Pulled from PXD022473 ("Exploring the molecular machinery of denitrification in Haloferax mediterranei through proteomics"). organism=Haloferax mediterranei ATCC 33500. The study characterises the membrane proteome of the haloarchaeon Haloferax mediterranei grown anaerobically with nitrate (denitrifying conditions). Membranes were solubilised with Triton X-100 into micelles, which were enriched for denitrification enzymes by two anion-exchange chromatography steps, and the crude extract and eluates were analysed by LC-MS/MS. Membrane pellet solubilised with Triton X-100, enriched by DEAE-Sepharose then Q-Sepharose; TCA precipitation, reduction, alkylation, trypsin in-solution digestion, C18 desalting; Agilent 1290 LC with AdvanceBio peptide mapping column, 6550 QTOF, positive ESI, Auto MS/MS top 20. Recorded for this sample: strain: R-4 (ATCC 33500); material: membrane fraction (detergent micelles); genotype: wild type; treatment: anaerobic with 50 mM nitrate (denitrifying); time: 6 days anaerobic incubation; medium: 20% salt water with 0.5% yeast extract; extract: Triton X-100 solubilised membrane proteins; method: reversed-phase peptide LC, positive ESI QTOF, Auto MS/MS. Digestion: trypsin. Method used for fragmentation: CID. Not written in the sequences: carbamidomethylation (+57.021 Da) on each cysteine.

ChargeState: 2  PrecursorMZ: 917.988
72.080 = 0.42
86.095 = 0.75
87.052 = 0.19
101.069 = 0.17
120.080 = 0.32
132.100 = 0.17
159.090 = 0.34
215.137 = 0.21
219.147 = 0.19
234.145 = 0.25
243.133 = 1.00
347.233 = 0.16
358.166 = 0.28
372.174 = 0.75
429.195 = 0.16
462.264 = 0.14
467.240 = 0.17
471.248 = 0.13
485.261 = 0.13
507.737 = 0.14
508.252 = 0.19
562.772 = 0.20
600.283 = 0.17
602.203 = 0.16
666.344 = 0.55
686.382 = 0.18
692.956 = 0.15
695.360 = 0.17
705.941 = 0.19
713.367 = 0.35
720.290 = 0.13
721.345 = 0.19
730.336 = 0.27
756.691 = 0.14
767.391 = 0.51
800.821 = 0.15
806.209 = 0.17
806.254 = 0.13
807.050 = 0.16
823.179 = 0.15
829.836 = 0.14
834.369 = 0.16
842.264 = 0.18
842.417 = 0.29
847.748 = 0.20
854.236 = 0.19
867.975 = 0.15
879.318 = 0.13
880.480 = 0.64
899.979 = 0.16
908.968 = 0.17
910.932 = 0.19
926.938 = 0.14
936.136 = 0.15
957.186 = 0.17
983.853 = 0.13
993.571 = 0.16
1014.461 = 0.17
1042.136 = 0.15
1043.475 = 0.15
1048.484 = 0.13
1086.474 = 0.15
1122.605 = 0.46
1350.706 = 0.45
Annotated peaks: 234.145 [y2 +SK], 347.233 [y3 +I], 666.344 [y6 +GDF], 767.391 [y7 +T], 880.480 [y8 +L], 993.571 [y9 +I], 1122.605 [y10 +E], 1350.706 [y12 +DI], 243.133 [b2 +LE], 372.174 [b3 +E], 485.261 [b4 +L], 600.283 [b5 +D], 713.367 [b6 +I], 842.417 [b7 +E], 695.360 [b6-H2O], 215.137 [a2], 908.968 [parent-H2O++], 471.248 [int. ELDI], 86.095 [L/I immonium], 120.080 [F immonium]
First choice: LEELDIEILTGDFISK
Confidence: 99%
Explained intensity: 50% | Protein match: NAD(P)/FAD-dependent oxidoreductase (ndh, I3R533) | Taxon: Haloferax mediterranei | Neutral mass: 1833.961 Da | Order not shown by the fragments: L1-E2, G11-F13, S15-K16